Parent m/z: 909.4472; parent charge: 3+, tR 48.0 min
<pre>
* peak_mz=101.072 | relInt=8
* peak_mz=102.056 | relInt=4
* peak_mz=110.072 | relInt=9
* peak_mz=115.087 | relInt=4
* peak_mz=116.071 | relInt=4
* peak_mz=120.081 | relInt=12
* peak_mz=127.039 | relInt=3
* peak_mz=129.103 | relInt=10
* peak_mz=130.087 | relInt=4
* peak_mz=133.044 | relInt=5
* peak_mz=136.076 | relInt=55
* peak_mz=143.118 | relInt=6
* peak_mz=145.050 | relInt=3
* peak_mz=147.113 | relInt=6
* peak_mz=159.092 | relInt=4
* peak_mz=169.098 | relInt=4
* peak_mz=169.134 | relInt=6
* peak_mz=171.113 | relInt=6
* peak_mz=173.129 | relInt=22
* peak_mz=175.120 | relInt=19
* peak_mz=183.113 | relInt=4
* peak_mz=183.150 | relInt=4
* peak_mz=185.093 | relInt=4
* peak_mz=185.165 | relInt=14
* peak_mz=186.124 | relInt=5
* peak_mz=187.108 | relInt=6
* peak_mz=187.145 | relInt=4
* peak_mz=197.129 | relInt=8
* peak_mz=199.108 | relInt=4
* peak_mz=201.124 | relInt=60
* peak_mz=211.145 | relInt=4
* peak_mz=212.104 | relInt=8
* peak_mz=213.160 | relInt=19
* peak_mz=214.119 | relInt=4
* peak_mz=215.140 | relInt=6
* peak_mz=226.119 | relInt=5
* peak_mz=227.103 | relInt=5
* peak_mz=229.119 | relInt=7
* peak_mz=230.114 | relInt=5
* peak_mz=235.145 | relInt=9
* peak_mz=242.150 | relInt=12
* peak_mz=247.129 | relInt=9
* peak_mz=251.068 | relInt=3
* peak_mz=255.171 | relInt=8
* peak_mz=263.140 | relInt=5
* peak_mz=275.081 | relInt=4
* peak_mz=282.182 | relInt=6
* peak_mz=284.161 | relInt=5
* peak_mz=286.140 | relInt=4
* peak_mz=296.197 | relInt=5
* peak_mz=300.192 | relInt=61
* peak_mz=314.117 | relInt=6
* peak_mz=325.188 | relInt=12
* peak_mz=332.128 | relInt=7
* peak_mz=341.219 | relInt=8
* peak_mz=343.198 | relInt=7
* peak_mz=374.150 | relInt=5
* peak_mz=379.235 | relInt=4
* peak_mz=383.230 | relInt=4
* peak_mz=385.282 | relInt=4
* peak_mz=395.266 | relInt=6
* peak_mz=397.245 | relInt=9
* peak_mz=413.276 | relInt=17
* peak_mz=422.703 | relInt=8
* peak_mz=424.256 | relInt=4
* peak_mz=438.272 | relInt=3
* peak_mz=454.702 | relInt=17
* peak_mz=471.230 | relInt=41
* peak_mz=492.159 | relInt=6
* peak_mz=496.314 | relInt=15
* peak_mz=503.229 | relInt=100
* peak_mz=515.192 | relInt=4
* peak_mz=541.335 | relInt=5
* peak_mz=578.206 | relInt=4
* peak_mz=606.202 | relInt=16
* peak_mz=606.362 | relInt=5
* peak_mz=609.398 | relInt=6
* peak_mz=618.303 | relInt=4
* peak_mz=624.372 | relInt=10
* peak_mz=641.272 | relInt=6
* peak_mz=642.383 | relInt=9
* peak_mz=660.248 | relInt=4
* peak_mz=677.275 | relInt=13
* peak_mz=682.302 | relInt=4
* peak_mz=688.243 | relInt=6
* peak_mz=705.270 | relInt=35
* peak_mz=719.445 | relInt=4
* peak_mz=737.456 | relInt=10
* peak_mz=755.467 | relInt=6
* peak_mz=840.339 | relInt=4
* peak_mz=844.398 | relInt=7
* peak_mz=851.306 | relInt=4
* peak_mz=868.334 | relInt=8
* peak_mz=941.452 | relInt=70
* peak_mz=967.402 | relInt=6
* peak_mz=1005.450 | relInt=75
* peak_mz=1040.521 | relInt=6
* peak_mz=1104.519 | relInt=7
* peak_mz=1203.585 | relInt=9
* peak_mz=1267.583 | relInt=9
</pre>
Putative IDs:
* SLVLQTLPSM[+15.9949]C[+57.0215]NVYVPPEC[+57.0215]SIM[+15.9949]R (prob. 99%)
Mods: oxidation on M10, carbamidomethylation on C11, carbamidomethylation on C19 and oxidation on M22; Precursor error: +9.2 ppm; Share of listed intensity explained: 79%; Backbone bonds with an ion: 12 of 22; Precursor neutral mass: 2725.320 Da
Assignments:
* 175.120 = y1
* 682.302 = y5
* 454.702 = y7^2
* 1005.450 = y8
* 503.229 = y8^2
* 1104.519 = y9
* 1267.583 = y10
* 201.124 = b2
* 300.192 = b3
* 413.276 = b4
* 541.335 = b5
* 642.383 = b6
* 755.467 = b7
* 618.303 = y5-64
* 844.398 = y7-64
* 422.703 = y7-64^2
* 941.452 = y8-64
* 471.230 = y8-64^2
* 1040.521 = y9-64
* 1203.585 = y10-64
* 183.113 = b2-18
* 282.182 = b3-18
* 395.266 = b4-18
* 624.372 = b6-18
* 737.456 = b7-18
* 173.129 = a2
* 385.282 = a4
* 169.134 = internal-VP-28
* 183.150 = internal-LP-28
* 185.093 = internal-PS
* 185.165 = internal-LV-28
* 186.124 = internal-NV-28
* 187.145 = internal-TL-28
* 197.129 = internal-VP
* 199.108 = internal-PE-28
* 211.145 = internal-LP
* 212.104 = internal-QT-18
* 213.160 = internal-LV
* 214.119 = internal-NV
* 215.140 = internal-TL
* 227.103 = internal-PE
* 230.114 = internal-QT
* 235.145 = internal-VY-28
* 242.150 = internal-LQ
* 263.140 = internal-VY
* 275.081 = internal-C[+57.0215]N
* 314.117 = internal-PSM[+15.9949]-18
* 325.188 = internal-LQT-18
* 332.128 = internal-PSM[+15.9949]
* 341.219 = internal-VLQ
* 343.198 = internal-LQT
* 374.150 = internal-C[+57.0215]NV
* 492.159 = internal-PSM[+15.9949]C[+57.0215]
* 606.202 = internal-PSM[+15.9949]C[+57.0215]N
* 705.270 = internal-PSM[+15.9949]C[+57.0215]NV
* 101.072 = Q immonium
* 102.056 = E immonium
* 133.044 = C(cam) immonium
* 136.076 = Y immonium

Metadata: The sample: material: painting ground layer (canvas). Peptides were generated by digestion with trypsin. Note that the data were acquired on Q Exactive HF with HCD fragmentation.